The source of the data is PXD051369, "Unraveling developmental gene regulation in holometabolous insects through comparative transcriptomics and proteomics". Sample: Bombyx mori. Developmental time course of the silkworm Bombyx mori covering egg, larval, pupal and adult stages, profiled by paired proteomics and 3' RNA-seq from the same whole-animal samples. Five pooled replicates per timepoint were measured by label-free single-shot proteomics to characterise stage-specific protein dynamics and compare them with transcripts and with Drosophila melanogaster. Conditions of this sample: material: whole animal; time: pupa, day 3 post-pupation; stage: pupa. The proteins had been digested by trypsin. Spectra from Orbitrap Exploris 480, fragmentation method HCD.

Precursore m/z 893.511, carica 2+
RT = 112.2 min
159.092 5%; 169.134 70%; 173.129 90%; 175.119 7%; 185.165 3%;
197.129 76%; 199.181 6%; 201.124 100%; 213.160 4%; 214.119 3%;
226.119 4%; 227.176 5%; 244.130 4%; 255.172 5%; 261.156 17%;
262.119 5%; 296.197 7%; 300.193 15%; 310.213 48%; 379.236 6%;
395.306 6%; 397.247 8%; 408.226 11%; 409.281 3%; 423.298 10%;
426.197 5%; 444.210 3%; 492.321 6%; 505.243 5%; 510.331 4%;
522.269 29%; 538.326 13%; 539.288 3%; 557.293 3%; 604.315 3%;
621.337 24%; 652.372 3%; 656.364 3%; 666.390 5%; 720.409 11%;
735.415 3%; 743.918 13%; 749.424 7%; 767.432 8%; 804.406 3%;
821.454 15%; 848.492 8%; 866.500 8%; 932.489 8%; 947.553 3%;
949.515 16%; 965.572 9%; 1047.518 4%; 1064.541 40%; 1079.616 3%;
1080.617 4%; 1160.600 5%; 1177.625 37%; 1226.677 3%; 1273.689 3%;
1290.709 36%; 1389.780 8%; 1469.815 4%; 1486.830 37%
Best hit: SIVPVLLDQTVVNFNK
Estimated probability: 0.99
Modifications: none; Monoisotopic mass: 1785.0036 Da; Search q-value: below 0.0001; Neutral mass: 1785.007 Da
Annotation: {"169.134": "int VP-CO", "173.129": "a2", "185.165": "int IV-CO", "197.129": "int VP", "199.181": "int LL-CO", "201.124": "b2", "213.160": "int IV", "214.119": "int VN", "227.176": "int LL", "244.130": "y2-NH3", "261.156": "y2", "262.119": "int NF", "296.197": "int VPV", "300.193": "b3", "310.213": "int IVP", "379.236": "b4-H2O", "397.247": "b4", "408.226": "y3", "409.281": "int IVPV", "423.298": "int PVLL", "444.210": "int DQTV", "505.243": "y4-NH3", "522.269": "y4", "538.326": "int PVLLD", "604.315": "y5-NH3", "621.337": "y5", "720.409": "y6", "743.918": "y13++", "821.454": "y7", "932.489": "y8-NH3", "947.553": "b9-H2O", "949.515": "y8", "965.572": "b9", "1047.518": "y9-NH3", "1064.541": "y9", "1160.600": "y10-NH3", "1177.625": "y10", "1273.689": "y11-NH3", "1290.709": "y11", "1389.780": "y12", "1469.815": "y13-NH3", "1486.830": "y13"}